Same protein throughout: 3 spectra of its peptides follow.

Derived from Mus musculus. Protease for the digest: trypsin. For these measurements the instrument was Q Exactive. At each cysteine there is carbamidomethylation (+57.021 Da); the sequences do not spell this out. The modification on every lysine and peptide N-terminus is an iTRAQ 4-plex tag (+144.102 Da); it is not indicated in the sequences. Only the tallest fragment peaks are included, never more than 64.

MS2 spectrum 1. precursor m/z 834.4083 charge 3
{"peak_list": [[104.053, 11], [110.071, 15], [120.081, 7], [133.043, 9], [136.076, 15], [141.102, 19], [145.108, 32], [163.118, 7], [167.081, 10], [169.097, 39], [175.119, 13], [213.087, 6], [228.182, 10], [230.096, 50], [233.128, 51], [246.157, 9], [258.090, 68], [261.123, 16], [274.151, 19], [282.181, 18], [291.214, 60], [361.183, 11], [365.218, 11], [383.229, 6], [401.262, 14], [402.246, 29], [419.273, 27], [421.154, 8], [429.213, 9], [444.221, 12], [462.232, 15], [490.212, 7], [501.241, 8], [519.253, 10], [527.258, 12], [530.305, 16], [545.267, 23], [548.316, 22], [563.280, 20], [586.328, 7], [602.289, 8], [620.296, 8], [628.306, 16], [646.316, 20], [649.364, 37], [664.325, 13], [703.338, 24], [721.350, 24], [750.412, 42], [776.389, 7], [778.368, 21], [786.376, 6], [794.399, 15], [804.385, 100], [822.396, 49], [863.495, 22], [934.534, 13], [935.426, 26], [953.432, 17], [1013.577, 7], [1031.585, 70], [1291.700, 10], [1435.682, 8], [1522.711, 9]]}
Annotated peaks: [(104.053, "imm. M"), (133.043, "imm. C(cam)"), (136.076, "imm. Y"), (141.102, "int PA-CO"), (145.108, "cleaved tag"), (169.097, "int PA"), (230.096, "int PC-CO"), (233.128, "int PY-CO"), (246.157, "a1"), (258.090, "int PC"), (261.123, "int PY"), (274.151, "b1"), (282.181, "int PAL"), (291.214, "y1"), (361.183, "b2"), (383.229, "int PALT"), (401.262, "y2-H2O"), (402.246, "y2-NH3"), (419.273, "y2"), (421.154, "int CPY"), (429.213, "int PYPA"), (444.221, "b3-H2O"), (462.232, "b3"), (530.305, "y3-H2O"), (545.267, "b4-H2O"), (548.316, "y3"), (563.280, "b4"), (646.316, "b5-H2O"), (649.364, "y4"), (664.325, "b5"), (703.338, "b6-H2O"), (721.350, "b6"), (750.412, "y5"), (794.399, "a7"), (804.385, "b7-H2O"), (822.396, "b7"), (863.495, "y6"), (934.534, "y7"), (935.426, "b8-H2O"), (953.432, "b8"), (1013.577, "y8-H2O"), (1031.585, "y8"), (1291.700, "y10")]
Candidates:
#1 ESTTTGTMPCPYPALTTEQK 99%

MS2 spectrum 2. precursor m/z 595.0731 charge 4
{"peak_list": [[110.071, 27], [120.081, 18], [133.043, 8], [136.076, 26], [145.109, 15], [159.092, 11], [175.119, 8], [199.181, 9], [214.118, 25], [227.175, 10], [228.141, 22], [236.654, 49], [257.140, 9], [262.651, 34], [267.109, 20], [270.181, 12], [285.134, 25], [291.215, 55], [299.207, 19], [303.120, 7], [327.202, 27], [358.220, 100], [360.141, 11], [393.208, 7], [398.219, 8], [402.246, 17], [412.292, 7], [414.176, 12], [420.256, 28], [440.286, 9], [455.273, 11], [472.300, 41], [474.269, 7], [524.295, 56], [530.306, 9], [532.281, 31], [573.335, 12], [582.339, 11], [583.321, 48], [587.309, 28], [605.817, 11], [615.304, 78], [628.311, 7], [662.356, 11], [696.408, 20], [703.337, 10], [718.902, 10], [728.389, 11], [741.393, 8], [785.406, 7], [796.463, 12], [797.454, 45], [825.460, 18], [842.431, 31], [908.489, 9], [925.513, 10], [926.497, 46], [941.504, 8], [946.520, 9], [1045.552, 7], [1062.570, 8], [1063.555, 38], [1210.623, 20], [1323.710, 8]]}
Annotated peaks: [(110.071, "imm. H"), (120.081, "imm. F"), (133.043, "imm. C(cam)"), (136.076, "imm. Y"), (145.109, "cleaved tag"), (199.181, "int IL-CO"), (214.118, "int GGV"), (227.175, "int IL"), (257.140, "int FH-CO"), (267.109, "int HE"), (270.181, "int GVI"), (285.134, "int FH"), (291.215, "y1"), (327.202, "int IGGV"), (358.220, "b2"), (398.219, "int LFH"), (402.246, "y2-H2O"), (414.176, "int FHE"), (420.256, "y2"), (455.273, "b3"), (532.281, "y7++"), (583.321, "y3"), (587.309, "a4"), (605.817, "y8++"), (615.304, "b4"), (662.356, "y9++"), (696.408, "y4"), (718.902, "y10++"), (728.389, "b5"), (785.406, "b6"), (797.454, "y5"), (825.460, "y13++"), (842.431, "b7"), (908.489, "y6-H2O"), (926.497, "y6"), (941.504, "b8"), (1045.552, "y7-H2O"), (1063.555, "y7"), (1210.623, "y8"), (1323.710, "y9")]
Candidates:
#1 VNPCIGGVILFHETLYEK 99%

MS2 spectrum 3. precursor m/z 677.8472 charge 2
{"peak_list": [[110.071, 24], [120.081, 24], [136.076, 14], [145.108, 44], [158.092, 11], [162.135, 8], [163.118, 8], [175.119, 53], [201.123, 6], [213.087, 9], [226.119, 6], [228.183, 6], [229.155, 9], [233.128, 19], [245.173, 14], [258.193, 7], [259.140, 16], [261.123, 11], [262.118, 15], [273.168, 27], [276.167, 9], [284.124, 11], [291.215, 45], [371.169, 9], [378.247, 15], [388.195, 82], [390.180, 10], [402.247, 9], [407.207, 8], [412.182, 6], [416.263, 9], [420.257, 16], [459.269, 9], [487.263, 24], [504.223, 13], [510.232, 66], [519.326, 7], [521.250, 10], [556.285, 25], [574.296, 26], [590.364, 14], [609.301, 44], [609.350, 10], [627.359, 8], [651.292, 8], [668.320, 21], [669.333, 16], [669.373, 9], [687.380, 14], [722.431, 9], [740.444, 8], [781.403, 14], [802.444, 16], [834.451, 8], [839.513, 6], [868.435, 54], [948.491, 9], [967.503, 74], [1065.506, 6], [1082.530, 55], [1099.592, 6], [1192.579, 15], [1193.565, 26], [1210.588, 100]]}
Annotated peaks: [(120.081, "imm. F"), (145.108, "cleaved tag"), (158.092, "y1-NH3"), (175.119, "y1"), (201.123, "int SI"), (245.173, "a1"), (259.140, "y2-NH3"), (262.118, "int FN"), (273.168, "b1"), (276.167, "y2"), (371.169, "b2-NH3"), (388.195, "b2"), (390.180, "y3-NH3"), (407.207, "y3"), (459.269, "a3"), (487.263, "b3"), (504.223, "y4-NH3"), (521.250, "y4"), (556.285, "b4-H2O"), (574.296, "b4"), (651.292, "y5-NH3"), (668.320, "y5"), (669.333, "precursor-NH3++"), (669.373, "b5-H2O"), (687.380, "b5"), (781.403, "y6"), (834.451, "b6"), (868.435, "y7"), (948.491, "b7"), (967.503, "y8"), (1065.506, "y9-NH3"), (1082.530, "y9")]
Candidates:
#1 QDVSIFNMTR 99%

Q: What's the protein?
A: Fructose-bisphosphate aldolase (Aldoart1, A6ZI46).

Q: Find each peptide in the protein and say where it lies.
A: QDVSIFNMTR (6-15), ESTTTGTMPCPYPALTTEQK (49-68), VNPCIGGVILFHETLYEK (125-142).

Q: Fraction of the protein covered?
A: 48 of 419 residues (11%).